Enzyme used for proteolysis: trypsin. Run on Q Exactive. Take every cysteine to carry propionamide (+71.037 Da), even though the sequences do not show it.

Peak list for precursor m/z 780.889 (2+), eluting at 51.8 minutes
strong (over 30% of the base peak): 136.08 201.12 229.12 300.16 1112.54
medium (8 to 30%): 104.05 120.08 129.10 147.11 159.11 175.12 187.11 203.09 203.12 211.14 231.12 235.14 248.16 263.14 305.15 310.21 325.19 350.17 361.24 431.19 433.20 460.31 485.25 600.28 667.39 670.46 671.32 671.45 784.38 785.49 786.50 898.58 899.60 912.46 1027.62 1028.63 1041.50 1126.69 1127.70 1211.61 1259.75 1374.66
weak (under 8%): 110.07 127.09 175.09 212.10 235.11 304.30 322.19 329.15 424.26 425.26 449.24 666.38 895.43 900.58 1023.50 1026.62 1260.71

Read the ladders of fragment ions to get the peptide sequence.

With a charge of 2+, the precursor at m/z 780.889 amounts to 1559.763 Da as a neutral molecule.

y series, C-terminal end first, starting from the mass of water plus a proton (19.018):
y1 175.12: +156.10 = R
y2 322.19: +147.07 = F
y3 485.25: +163.06 = Y
y4 600.28: +115.03 = D
y5 671.32: +71.04 = A
y7 912.46: +241.14 = a gap that could be L/I + Q
y8 1041.50: +129.04 = E
y9 1112.54: +71.04 = A
y10 1211.61: +99.07 = V
y11 1374.66: +163.05 = Y
The gap from the last y ion to the whole peptide (MH+) is 186.11, which corresponds to a gap that could be S + V

With a proton (1.007) as the starting point, the b ladder from the N-terminus reads:
b2 187.11: +186.10 = a gap that could be S + V
b3 350.17: +163.06 = Y
b4 449.24: +99.07 = V

The steps fix {186.10}YVAE{241.14}ADYFR, where a mass stands for residues that they leave open.

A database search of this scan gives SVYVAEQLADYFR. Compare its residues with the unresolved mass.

186.10: SV, 186.100 by calculation
241.14: QL, 241.143 by calculation
Peptide mass: 1559.762 Da (calculated).

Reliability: 0.99
Interpreted peaks: 300.16 is VAE internal, 136.08 is imm(Y), 1112.54 is y9, 350.17 is b3, 159.11 is a2, 187.11 is b2, 1041.50 is y8, 485.25 is y3, 1211.61 is y10, 671.32 is y5, 912.46 is y7, 175.12 is y1, 120.08 is imm(F), 1374.66 is y11, 600.28 is y4, 449.24 is b4, 1023.50 is y8-H2O, 322.19 is y2, 895.43 is y7-NH3, 329.15 is AEQ internal